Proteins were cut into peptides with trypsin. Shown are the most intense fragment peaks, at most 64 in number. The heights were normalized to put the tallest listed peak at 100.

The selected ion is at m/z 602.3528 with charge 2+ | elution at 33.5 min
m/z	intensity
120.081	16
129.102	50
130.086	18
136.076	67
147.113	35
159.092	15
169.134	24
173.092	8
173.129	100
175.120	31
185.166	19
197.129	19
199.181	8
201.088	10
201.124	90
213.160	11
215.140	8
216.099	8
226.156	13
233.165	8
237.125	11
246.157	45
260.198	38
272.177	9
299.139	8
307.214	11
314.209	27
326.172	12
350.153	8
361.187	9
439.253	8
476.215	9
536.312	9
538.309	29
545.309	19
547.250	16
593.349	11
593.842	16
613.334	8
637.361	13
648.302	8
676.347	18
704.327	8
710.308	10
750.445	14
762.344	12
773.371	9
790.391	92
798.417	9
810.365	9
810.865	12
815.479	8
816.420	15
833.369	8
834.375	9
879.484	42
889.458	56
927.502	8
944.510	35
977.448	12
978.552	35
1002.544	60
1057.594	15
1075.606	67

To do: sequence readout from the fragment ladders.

For the precursor at m/z 602.3528 in charge state 2+, the neutral mass is 1202.691 Da.

y series, C-terminal residue first, counted from water plus a proton (19.018):
y1 147.113: +128.095 = K
y2 260.198: +113.085 = L/I
y4 536.312: +276.114 = a mass that would fit E + F
y5 637.361: +101.049 = T
y6 750.445: +113.084 = L/I
y7 879.484: +129.039 = E
y8 978.552: +99.068 = V
y9 1075.606: +97.054 = P
Step from the final y ion to the whole peptide (MH+): 128.09 = K

Series: b; read from: N-terminus; start: a proton (1.007):
b2 226.156: +225.149 = a mass that would fit K + P
b? 815.479: +589.323 = residues not identified by this step
b? 944.510: +129.031 = E
b? 1057.594: +113.084 = L/I
Delta mass, final b ion to full peptide (MH+ minus water): 128.09 = K

b 815.479 plus y 536.312 differs from the neutral mass plus two protons by 147.09 = F

Record: peptide KPVELTFELK, matched; mass 1202.691 Da, calculated. These steps cannot tell L from I.

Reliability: confident
Explained peaks:
| m/z | ion |
|---|---|
| 147.113 | y1 |
| 260.198 | y2 |
| 536.312 | y4 |
| 637.361 | y5 |
| 750.445 | y6 |
| 879.484 | y7 |
| 978.552 | y8 |
| 1075.606 | y9 |
| 538.309 | y9^2+ |
| 226.156 | b2 |
| 815.479 | b7 |
| 944.510 | b8 |
| 1057.594 | b9 |
| 129.102 | y1-H2O |
| 130.086 | y1-NH3 |
| 307.214 | b3-H2O |
| 593.349 | parent-H2O^2+ |
| 593.842 | parent-NH3^2+ |
| 326.172 | internal PVE |
| 439.253 | internal PVEL |
| 120.081 | immonium F |